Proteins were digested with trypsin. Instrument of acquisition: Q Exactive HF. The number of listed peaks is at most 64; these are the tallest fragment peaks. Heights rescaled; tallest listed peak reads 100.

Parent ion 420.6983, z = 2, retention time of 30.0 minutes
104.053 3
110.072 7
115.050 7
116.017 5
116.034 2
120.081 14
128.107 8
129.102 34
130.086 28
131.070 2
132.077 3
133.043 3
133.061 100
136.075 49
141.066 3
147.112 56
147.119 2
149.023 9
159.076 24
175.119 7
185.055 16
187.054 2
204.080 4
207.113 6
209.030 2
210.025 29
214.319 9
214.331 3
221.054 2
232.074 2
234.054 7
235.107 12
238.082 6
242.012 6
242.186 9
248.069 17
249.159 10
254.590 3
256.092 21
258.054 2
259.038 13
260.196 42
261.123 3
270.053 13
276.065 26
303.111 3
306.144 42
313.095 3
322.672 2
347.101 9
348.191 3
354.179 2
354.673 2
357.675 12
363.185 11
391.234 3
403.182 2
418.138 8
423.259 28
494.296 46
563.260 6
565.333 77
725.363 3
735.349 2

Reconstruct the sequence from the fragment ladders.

Converting the precursor at m/z 420.6983 (2+) to neutral mass gives 839.382 Da.

The y series goes from the C-terminus, and its starting value is water plus a proton (19.018):
y1 147.112: +128.094 = K
y2 260.196: +113.084 = L/I
y3 423.259: +163.063 = Y
y4 494.296: +71.037 = A
y5 565.333: +71.037 = A
y6 725.363: +160.030 = C(+57.02)
Delta (MH+ - last y): 115.03 = a mass that would fit D

b ladder, starting at 1.007 for a proton, read from the N-terminus:
b2 276.065: +275.058 = tentatively C(+57.02) + D, order unknown
b3 347.101: +71.036 = A
b4 418.138: +71.037 = A
Difference between MH+ less water and the last b ion: 404.24 = a stretch of undetermined residues

Partial sequence: {115.03}C[+57.0215]AAYLK. L = Leu or Ile.

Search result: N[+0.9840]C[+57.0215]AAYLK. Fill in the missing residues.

- N[+0.9840]: calculated 115.027, observed 115.03
Total: 839.385 Da calculated, 839.382 Da from the precursor.

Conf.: high
Peak identities: 565.333: y5; 147.112: y1; 136.075: immonium Y; 494.296: y4; 306.144: internal AAY; 260.196: y2; 129.102: y1-18; 130.086: y1-17; 423.259: y3; 276.065: b2; 248.069: a2; 259.038: b2-17; 235.107: internal AY; 363.185: y6(2+); 347.101: b3; 242.186: y2-18; 418.138: b4; 207.113: internal AY-28; 204.080: internal C[+57.0215]A-28; 303.111: internal C[+57.0215]AA; 725.363: y6; 348.191: internal AYL; 133.043: immonium C(cam); 232.074: internal C[+57.0215]A; 258.054: b2-18; 354.673: y6-17(2+)